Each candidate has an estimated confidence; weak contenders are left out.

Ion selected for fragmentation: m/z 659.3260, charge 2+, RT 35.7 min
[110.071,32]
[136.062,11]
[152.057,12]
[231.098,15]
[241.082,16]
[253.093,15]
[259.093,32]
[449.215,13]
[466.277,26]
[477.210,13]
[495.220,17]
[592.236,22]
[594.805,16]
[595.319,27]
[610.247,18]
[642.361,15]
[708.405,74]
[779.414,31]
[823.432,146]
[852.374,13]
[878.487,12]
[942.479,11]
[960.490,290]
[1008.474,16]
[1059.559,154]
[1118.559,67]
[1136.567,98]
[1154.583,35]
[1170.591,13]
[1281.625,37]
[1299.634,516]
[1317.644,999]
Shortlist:
1) EEVHDLERKY | 99%
PTMs: none
Formula: C57H88N16O20
Theoretical neutral mass: 1316.6361 Da
Mass error: +1.0 ppm
Intensity explained: 75%
Cleavages seen: 9 of 9
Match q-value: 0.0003
Residues the ladder does not order: none
Marked peaks: 1317.644: prec, 960.490: y7, 1059.559: y8, 823.432: y6, 1136.567: b9, 708.405: y5, 1118.559: b9-H2O, 259.093: b2, 110.071: H immonium, 595.319: y4, 466.277: y3, 592.236: b5-H2O, 610.247: b5, 495.220: b4, 1008.474: b8, 594.805: y9++, 241.082: b2-H2O, 231.098: a2, 477.210: b4-H2O, 852.374: b7, 1170.591: y9-H2O, 942.479: y7-H2O

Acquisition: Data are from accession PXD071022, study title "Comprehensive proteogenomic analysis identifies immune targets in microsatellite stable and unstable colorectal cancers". Sample organism: Homo sapiens. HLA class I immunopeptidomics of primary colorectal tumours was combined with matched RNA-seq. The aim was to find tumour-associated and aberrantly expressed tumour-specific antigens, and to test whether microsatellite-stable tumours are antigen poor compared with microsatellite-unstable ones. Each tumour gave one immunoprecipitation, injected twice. Digestion: none; peptides measured without protease treatment. Acquisition instrument: Orbitrap Ascend.